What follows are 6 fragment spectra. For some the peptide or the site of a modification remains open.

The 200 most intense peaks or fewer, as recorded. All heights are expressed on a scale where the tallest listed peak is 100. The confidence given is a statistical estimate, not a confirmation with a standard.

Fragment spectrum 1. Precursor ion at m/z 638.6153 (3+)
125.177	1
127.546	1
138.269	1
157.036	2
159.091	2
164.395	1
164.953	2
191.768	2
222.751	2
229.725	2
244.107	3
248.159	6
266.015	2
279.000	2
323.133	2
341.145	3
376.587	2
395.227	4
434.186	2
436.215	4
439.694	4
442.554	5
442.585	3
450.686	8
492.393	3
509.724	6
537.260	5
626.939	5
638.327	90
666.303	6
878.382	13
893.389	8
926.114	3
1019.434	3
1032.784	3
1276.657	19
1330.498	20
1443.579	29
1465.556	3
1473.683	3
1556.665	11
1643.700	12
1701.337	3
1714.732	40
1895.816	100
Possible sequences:
1. QAASLLADEDPDETSSSR with a sodium ion in place of a proton (+21.982 Da) (unlocalised) (confidence 90%)
Peaks accounted for: {"1714.73": "y16", "1443.58": "y13", "1330.50": "y12", "878.38": "y8", "1643.70": "y15", "1556.67": "y14", "893.39": "y17++", "666.30": "y6", "537.26": "y5", "439.69": "y8++", "436.22": "y4", "341.15": "b4-NH3", "1019.43": "b10-NH3"}

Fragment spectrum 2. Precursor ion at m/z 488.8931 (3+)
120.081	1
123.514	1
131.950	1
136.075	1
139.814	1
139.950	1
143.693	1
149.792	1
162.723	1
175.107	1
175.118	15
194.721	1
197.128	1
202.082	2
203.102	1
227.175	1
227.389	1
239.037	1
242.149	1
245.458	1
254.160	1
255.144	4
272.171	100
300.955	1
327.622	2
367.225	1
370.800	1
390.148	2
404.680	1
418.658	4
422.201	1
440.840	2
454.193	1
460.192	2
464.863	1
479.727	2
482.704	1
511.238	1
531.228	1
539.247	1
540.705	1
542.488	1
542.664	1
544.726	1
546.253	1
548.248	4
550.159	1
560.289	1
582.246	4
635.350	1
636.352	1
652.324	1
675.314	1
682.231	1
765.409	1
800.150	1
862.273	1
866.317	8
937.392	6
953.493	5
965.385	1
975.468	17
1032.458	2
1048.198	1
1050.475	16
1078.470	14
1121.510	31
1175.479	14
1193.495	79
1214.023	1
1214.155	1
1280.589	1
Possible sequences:
1. SNAELEPSVLDPR with a calcium ion in place of two protons (+37.947 Da) (unlocalised) (confidence 90%)
Peaks accounted for: {"272.17": "y2", "1193.50": "b11", "1050.48": "a10", "175.12": "y1", "1175.48": "b11-H2O", "1078.47": "b10", "866.32": "b8", "937.39": "a9", "255.14": "y2-NH3", "202.08": "b2", "965.39": "b9", "254.16": "y2-H2O", "682.23": "b6"}

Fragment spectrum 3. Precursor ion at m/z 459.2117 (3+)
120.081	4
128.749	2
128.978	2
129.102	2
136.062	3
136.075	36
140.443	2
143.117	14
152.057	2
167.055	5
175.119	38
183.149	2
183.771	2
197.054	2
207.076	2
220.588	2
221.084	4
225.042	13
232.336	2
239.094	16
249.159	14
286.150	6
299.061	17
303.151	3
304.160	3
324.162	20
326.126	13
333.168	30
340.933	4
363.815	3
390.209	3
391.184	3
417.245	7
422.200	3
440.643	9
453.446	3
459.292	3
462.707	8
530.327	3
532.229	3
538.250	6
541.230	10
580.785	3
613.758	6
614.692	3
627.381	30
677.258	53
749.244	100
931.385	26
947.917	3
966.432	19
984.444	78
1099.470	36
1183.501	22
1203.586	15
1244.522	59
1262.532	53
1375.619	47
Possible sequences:
1. LYDGFDPILER, carrying a calcium ion in place of two protons (+37.947 Da) at an undetermined site (confidence 90%)
Protein: Sucrose-phosphate synthase 1 (SPS1, Q94BT0)
Peaks accounted for: {"749.24": "b6", "984.44": "y8", "1244.52": "y10-H2O", "1262.53": "y10", "1375.62": "precursor", "175.12": "y1", "136.08": "immonium Y", "1099.47": "y9", "627.38": "y5", "1183.50": "b10-H2O", "966.43": "y8-H2O", "249.16": "a2", "541.23": "y9-H2O++", "417.25": "y3", "286.15": "y2-H2O", "120.08": "immonium F", "530.33": "y4", "304.16": "y2"}

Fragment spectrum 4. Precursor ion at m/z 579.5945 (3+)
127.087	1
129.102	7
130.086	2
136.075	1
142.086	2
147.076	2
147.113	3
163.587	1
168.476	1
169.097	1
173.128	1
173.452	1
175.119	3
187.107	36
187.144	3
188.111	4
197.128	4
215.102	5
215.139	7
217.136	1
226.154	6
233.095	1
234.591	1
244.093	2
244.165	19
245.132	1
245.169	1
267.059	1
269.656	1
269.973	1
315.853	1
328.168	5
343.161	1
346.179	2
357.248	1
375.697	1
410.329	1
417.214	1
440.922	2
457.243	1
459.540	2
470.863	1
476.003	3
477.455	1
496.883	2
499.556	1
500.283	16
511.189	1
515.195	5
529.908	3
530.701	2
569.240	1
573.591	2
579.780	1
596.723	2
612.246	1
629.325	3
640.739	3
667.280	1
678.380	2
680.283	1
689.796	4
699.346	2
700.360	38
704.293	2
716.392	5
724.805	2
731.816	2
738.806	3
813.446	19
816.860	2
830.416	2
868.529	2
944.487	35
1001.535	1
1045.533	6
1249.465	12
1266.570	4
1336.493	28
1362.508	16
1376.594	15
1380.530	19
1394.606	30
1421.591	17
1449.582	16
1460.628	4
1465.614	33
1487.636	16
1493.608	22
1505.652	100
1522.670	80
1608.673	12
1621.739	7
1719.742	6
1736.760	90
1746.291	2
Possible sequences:
1. DVQEASVYEGYTLPK + a calcium ion in place of two protons (+37.947 Da) (site open) (confidence 90%)
Peaks accounted for: {"1505.65": "y13-NH3", "1736.76": "precursor", "1522.67": "y13", "187.11": "a2", "1465.61": "a13", "1394.61": "y12", "1493.61": "b13", "244.17": "y2", "1380.53": "b12", "1362.51": "b12-H2O", "1376.59": "y12-H2O", "215.14": "int(TL)", "129.10": "y1-H2O", "1621.74": "y14", "226.15": "y2-H2O", "215.10": "b2", "197.13": "int(TL-H2O)", "188.11": "a2 13C", "187.14": "int(TL-CO)", "147.11": "y1", "573.59": "precursor-H2O+++", "130.09": "y1-NH3", "678.38": "y6", "136.08": "immonium Y", "357.25": "y3", "343.16": "b3", "245.17": "y2 13C"}

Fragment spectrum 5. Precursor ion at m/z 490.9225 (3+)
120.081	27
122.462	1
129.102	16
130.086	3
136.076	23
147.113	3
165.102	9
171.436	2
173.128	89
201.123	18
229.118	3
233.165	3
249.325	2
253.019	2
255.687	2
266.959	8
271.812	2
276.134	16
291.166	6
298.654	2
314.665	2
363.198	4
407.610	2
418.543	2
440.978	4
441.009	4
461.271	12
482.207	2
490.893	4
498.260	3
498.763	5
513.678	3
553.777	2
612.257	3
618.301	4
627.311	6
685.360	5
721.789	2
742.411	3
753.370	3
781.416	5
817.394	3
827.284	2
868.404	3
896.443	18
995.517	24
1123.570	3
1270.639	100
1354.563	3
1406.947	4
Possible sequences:
1. TVFQVDQGLGIGSK and a sodium ion in place of a proton (+21.982 Da), position not fixed by the fragments (confidence 90%)
Peaks accounted for: {"1270.64": "y12", "173.13": "a2", "120.08": "immonium F", "995.52": "y10", "896.44": "y9", "201.12": "b2", "129.10": "y1-H2O", "276.13": "int(FQ)", "461.27": "y5", "291.17": "y3", "627.31": "y12-NH3++", "685.36": "y13++", "147.11": "y1", "498.26": "y10++", "130.09": "y1-NH3", "1123.57": "y11", "742.41": "y8-NH3", "553.78": "y11-NH3++"}

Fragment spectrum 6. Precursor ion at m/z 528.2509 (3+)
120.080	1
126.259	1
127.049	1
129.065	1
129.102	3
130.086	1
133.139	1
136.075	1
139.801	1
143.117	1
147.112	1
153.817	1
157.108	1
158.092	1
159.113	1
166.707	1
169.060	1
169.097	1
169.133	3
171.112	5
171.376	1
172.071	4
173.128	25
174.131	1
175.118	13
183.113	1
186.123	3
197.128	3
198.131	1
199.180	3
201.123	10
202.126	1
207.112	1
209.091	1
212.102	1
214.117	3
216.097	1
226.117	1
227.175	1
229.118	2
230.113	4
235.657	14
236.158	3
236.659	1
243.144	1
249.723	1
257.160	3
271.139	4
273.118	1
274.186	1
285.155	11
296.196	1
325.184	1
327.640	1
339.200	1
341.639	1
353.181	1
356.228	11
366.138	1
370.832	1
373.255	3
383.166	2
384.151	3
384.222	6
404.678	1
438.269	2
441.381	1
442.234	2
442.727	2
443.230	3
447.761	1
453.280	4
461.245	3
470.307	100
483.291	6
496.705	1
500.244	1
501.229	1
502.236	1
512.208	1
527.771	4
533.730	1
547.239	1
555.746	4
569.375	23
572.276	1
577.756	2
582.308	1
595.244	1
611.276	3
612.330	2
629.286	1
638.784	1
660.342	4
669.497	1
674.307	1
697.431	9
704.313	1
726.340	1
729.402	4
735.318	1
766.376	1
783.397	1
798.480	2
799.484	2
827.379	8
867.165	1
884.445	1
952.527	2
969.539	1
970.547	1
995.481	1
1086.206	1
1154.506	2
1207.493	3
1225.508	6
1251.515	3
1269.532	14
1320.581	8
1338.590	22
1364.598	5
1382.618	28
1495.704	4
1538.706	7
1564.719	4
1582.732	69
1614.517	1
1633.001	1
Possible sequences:
1. SLLDTNPTIESQAR plus a calcium ion in place of two protons (+37.947 Da), site not determined (confidence 40%)
Peaks accounted for: {"1582.73": "precursor", "1382.62": "y12", "173.13": "a2", "1269.53": "y11", "175.12": "y1", "201.12": "b2", "1364.60": "y12-H2O", "1495.70": "y13", "461.25": "y4", "443.23": "y4-H2O", "1251.52": "y11-H2O", "577.76": "y10++", "1154.51": "y10", "174.13": "a2 13C", "296.20": "b3-H2O", "183.11": "b2-H2O", "157.11": "y1-H2O", "158.09": "y1-NH3", "202.13": "b2 13C"}

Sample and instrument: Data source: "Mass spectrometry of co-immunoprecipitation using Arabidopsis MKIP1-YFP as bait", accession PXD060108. Taxonomy: Arabidopsis thaliana. Co-immunoprecipitation with anti-YFP beads coupled to shotgun proteomics was used to identify proteins bound to the plastid protein MKIP1 in Arabidopsis lines expressing MKIP1-YFP, with untransformed wild-type (Col-0) plants as controls. Three independent experiments with multiple replicate plants were analysed separately. Digestion of the proteins employed trypsin. MS instrument: Q Exactive. The peak lists were processed by MaxQuant, which moves fragments of known charge to their 1+ m/z.